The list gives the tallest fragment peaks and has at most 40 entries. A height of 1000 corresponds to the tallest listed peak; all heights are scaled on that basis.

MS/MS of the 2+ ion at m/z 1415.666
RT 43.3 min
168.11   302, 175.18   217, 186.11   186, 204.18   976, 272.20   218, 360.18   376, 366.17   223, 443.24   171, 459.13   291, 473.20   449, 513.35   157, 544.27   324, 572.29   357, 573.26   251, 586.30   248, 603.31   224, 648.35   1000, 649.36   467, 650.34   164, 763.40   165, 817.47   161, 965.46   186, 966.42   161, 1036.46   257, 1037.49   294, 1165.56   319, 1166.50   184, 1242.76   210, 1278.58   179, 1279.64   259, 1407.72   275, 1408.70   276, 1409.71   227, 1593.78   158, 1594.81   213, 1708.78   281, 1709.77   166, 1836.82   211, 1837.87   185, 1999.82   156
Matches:
- VDEDLIFYQNWELEACVDGTMLAR: 0.90
Elemental formula: C125H188N30O41S2
Bonds covered: 11 of 23
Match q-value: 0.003
Protein match: Mesothelin (Msln, Q61468)
Position in protein: 313-336
Species: Mus musculus
Observed mass: 2829.317 Da
Fragment assignments: y6 (648.35); y6 13C (649.36); y4-NH3 (473.20); b5 (572.29); a5 (544.27); y11 (1165.56); b4 (459.13); y13 13C (1408.70); y13 (1407.72); y10 (1036.46); y1 (175.18); y9 (965.46); y11 13C (1166.50); y12 (1278.58); y7 (763.40); y14 (1593.78)

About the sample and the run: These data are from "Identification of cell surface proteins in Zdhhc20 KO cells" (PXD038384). The sample analysed here came from Mus musculus. Conditions of this sample: material: pancreatic cancer cells; genotype: wild type (parental); extract: cell surface biotinylation enrichment. Peptides were generated by digestion with trypsin. Peptides were fragmented with HCD and the spectra were recorded on Orbitrap Fusion Lumos. Fragment tolerance: 0.5 m/z.